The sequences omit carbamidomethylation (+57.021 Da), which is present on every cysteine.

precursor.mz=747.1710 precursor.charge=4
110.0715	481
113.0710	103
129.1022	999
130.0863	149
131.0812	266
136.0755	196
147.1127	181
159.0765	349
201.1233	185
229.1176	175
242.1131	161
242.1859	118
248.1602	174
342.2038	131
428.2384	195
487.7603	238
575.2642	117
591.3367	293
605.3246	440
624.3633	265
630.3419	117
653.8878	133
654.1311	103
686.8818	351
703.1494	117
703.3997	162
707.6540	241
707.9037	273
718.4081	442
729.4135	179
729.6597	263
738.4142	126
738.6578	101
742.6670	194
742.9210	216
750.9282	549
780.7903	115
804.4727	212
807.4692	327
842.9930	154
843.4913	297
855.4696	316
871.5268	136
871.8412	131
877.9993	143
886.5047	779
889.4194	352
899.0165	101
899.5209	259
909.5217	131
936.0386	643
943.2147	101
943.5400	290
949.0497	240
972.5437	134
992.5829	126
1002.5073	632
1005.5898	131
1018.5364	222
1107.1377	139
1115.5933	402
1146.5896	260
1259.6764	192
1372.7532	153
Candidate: ASTDSLAKDLIVSALKLIQYHLTQQTK
Match confidence: 0.99
Formula: C133H225N35O42 | Calculated mass: 2984.6546 Da | Share of listed intensity explained: 80% | Backbone bonds with an ion: 20 of 26 | Source protein: A-kinase anchor protein 4 (AKAP4, Q5JQC9) | Protein's organism: Homo sapiens | Neutral mass: 2984.655 Da
Marked peaks:
110.0715	481 immonium H
113.0710	103 ?
129.1022	999 y1-H2O
130.0863	149 y1-NH3
131.0812	266 a2
136.0755	196 immonium Y
147.1127	181 y1
159.0765	349 b2
201.1233	185 int. SL
229.1176	175 int. DL
242.1131	161 b3-H2O
242.1859	118 int. LK
248.1602	174 y2
342.2038	131 int. DLI
428.2384	195 y7^2
487.7603	238 ?
575.2642	117 b6
591.3367	293 y15^3
605.3246	440 y5
624.3633	265 y16^3
630.3419	117 y10^2
653.8878	133 ?
654.1311	103 ?
686.8818	351 ?
703.1494	117 ?
703.3997	162 ?
707.6540	241 y25^4
707.9037	273 y25^4 M+1
718.4081	442 y6
729.4135	179 y26^4
729.6597	263 y26^4 M+1
738.4142	126 ?
738.6578	101 ?
742.6670	194 precursor-H2O^4
742.9210	216 precursor-NH3^4
750.9282	549 y12^2
780.7903	115 y20^3
804.4727	212 y21^3
807.4692	327 b16^2
842.9930	154 y14^2
843.4913	297 y14^2 M+1
855.4696	316 y7
871.5268	136 ?
871.8412	131 ?
877.9993	143 y15-NH3^2
886.5047	779 y15^2
889.4194	352 b9
899.0165	101 ?
899.5209	259 ?
909.5217	131 y24^3
936.0386	643 y16^2
943.2147	101 y25^3
943.5400	290 ?
949.0497	240 ?
972.5437	134 ?
992.5829	126 y17^2
1002.5073	632 b10
1005.5898	131 ?
1018.5364	222 y8
1107.1377	139 ?
1115.5933	402 b11
1146.5896	260 y9
1259.6764	192 y10
1372.7532	153 ?

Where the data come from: Sample from Homo sapiens. Sample details: material: ejaculated spermatozoa. Fragmentation technique: HCD.